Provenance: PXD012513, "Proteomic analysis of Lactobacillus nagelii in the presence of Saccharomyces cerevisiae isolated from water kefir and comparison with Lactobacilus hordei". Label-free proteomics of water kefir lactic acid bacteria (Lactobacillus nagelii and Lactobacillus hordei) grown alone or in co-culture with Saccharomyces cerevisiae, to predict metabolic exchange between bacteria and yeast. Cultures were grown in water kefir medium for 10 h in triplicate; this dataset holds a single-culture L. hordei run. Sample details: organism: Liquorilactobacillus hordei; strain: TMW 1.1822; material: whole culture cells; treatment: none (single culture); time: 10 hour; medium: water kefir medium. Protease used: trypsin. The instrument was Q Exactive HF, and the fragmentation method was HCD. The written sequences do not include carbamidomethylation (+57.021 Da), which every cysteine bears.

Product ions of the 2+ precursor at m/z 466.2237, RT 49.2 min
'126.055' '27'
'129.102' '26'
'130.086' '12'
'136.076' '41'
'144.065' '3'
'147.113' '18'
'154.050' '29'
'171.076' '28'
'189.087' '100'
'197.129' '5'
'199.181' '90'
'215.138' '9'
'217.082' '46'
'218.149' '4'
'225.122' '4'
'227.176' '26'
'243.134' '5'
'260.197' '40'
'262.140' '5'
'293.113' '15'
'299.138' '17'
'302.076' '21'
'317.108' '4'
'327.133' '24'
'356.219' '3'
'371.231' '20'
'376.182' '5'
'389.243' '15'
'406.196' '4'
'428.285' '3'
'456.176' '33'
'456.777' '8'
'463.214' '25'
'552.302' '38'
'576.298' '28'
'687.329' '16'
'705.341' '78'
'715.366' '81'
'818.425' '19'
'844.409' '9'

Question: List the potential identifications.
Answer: SEYYELK
Probability: 99%

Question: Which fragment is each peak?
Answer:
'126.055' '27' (?)
'129.102' '26' (y1-H2O)
'130.086' '12' (y1-NH3)
'136.076' '41' (immonium Y)
'144.065' '3' (?)
'147.113' '18' (y1)
'154.050' '29' (?)
'171.076' '28' (?)
'189.087' '100' (a2)
'197.129' '5' (?)
'199.181' '90' (?)
'215.138' '9' (internal EL-CO)
'217.082' '46' (b2)
'218.149' '4' (?)
'225.122' '4' (internal EL-H2O)
'227.176' '26' (?)
'243.134' '5' (internal EL)
'260.197' '40' (y2)
'262.140' '5' (?)
'293.113' '15' (internal EY)
'299.138' '17' (internal YY-CO)
'302.076' '21' (?)
'317.108' '4' (?)
'327.133' '24' (internal YY)
'356.219' '3' (?)
'371.231' '20' (y3-H2O)
'376.182' '5' (?)
'389.243' '15' (y3)
'406.196' '4' (internal YEL)
'428.285' '3' (?)
'456.176' '33' (internal EYY)
'456.777' '8' (?)
'463.214' '25' (?)
'552.302' '38' (y4)
'576.298' '28' (?)
'687.329' '16' (?)
'705.341' '78' (?)
'715.366' '81' (y5)
'818.425' '19' (?)
'844.409' '9' (y6)
Probable second peptide in the scan: LLEISNDK (2+, m/z 466.26): b2 227.176, y2 262.140, b3 356.219, y3 376.182, y4 463.214, y5 576.298, y6 705.341, y7 818.425